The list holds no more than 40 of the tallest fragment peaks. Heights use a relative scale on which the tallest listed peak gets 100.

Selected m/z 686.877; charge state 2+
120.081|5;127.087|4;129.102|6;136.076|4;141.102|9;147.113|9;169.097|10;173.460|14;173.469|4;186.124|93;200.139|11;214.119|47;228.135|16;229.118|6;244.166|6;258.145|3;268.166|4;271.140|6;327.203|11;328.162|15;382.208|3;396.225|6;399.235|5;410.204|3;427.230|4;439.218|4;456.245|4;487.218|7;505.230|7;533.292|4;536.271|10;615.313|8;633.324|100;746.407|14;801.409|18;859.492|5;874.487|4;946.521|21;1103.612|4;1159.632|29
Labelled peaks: 147.113 = y(1) +K, 439.218 = y(3) +YE, 536.271 = y(4) +P, 633.324 = y(5) +P, 746.407 = y(6) +L, 946.521 = y(8) +TV, 1159.632 = y(11) +GGV, 214.119 = b(2) +NV, 271.140 = b(3) +G, 328.162 = b(4) +G, 427.230 = b(5) +V, 129.102 = y(1)-H2O, 258.145 = y(2)-H2O, 615.313 = y(5)-H2O, 410.204 = b(5)-NH3, 186.124 = a(2), 399.235 = a(5), 487.218 = internal PPYE, 136.076 = immonium Y
Proposed sequence: NVGGVTVLPPYEK
Confidence: 99%
Mods: none
Elemental formula: C63H101N15O19
Monoisotopic mass: 1371.7398 Da
Matched intensity: 71%
Bond coverage: 9 of 12
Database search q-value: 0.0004
Observed mass: 1371.739 Da
Order taken from the database: N1-V2, T6-V7, Y11-E12

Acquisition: Digestion protease: trypsin. The mass spectrometer used was Orbitrap Fusion, with HCD as the fragmentation method.